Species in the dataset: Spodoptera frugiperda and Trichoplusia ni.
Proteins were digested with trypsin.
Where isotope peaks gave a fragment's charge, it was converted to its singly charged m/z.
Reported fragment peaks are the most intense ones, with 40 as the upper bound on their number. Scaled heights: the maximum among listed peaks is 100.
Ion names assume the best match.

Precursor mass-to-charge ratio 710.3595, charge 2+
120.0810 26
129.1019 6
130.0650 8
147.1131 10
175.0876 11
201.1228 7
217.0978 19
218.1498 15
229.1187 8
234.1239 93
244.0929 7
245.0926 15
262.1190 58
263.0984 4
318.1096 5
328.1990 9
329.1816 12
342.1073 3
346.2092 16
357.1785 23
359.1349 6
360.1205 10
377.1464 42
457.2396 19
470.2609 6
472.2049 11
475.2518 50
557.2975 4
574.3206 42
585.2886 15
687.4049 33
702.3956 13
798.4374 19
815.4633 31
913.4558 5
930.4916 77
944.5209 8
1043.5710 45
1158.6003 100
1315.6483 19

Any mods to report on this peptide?
No, there is none to report.

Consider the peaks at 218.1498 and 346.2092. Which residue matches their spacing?
The residue mass of glutamine (Q) is 128.0586, which matches the gap of 128.0594.

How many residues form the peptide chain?
A total of 12 residues.

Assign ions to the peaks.
120.0810 immonium F | 129.1019 y1-H2O | 147.1131 y1 | 201.1228 y2-NH3 | 218.1498 y2 | 229.1187 int DL | 234.1239 a2 | 244.0929 int DQ | 245.0926 b2-NH3 | 262.1190 b2 | 328.1990 y3-H2O | 329.1816 y3-NH3 | 346.2092 y3 | 357.1785 int LDQ | 359.1349 b3-H2O | 360.1205 b3-NH3 | 377.1464 b3 | 457.2396 y4-H2O | 470.2609 int LDQL | 472.2049 int DLDQ | 475.2518 y4 | 557.2975 y5-NH3 | 574.3206 y5 | 687.4049 y6 | 798.4374 y7-NH3 | 815.4633 y7 | 913.4558 y8-NH3 | 930.4916 y8 | 1043.5710 y9 | 1158.6003 y10

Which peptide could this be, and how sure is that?
NFDLDQLVEQAK - high, 99%

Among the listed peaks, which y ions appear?
y1, y2, y3, y4, y5, y6, y7, y8, y9 and y10.